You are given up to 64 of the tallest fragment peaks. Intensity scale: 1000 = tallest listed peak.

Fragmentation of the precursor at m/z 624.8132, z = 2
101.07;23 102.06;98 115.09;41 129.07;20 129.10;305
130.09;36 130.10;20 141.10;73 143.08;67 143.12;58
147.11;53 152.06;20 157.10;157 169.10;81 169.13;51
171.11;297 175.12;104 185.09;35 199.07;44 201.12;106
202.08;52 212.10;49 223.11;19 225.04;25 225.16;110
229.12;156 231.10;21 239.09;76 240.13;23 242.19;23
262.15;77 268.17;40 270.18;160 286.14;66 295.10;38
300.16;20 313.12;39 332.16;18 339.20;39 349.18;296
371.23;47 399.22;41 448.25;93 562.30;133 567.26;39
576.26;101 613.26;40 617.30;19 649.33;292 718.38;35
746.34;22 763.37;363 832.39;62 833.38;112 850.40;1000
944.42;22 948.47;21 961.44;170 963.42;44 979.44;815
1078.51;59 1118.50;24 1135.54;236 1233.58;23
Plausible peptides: {"LGVESNSNVSSR": 0.99}
Precursor error: +1.0 ppm
Explained intensity: 79%
Observed mass: 1247.612 Da
Peak labels:
101.07;23[n/a] 102.06;98[imm E] 115.09;41[n/a] 129.07;20[n/a] 129.10;305[int. GV-CO]
130.09;36[n/a] 130.10;20[n/a] 141.10;73[n/a] 143.08;67[n/a] 143.12;58[a2]
147.11;53[n/a] 152.06;20[n/a] 157.10;157[int. GV] 169.10;81[n/a] 169.13;51[n/a]
171.11;297[b2] 175.12;104[y1] 185.09;35[n/a] 199.07;44[n/a] 201.12;106[int. VE-CO]
202.08;52[int. SN] 212.10;49[n/a] 223.11;19[n/a] 225.04;25[n/a] 225.16;110[n/a]
229.12;156[int. VE] 231.10;21[n/a] 239.09;76[n/a] 240.13;23[n/a] 242.19;23[a3]
262.15;77[y2] 268.17;40[n/a] 270.18;160[b3] 286.14;66[int. GVE] 295.10;38[n/a]
300.16;20[n/a] 313.12;39[n/a] 332.16;18[y3-NH3] 339.20;39[n/a] 349.18;296[y3]
371.23;47[a4] 399.22;41[b4] 448.25;93[y4] 562.30;133[y5] 567.26;39[n/a]
576.26;101[n/a] 613.26;40[n/a] 617.30;19[n/a] 649.33;292[y6] 718.38;35[n/a]
746.34;22[y7-NH3] 763.37;363[y7] 832.39;62[y8-H2O] 833.38;112[y8-NH3] 850.40;1000[y8]
944.42;22[n/a] 948.47;21[n/a] 961.44;170[y9-H2O] 963.42;44[n/a] 979.44;815[y9]
1078.51;59[y10] 1118.50;24[y11-NH3] 1135.54;236[y11] 1233.58;23[n/a]

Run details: Sample species: Drosophila melanogaster. Enzyme: trypsin. Spectra were recorded on Q Exactive using HCD fragmentation.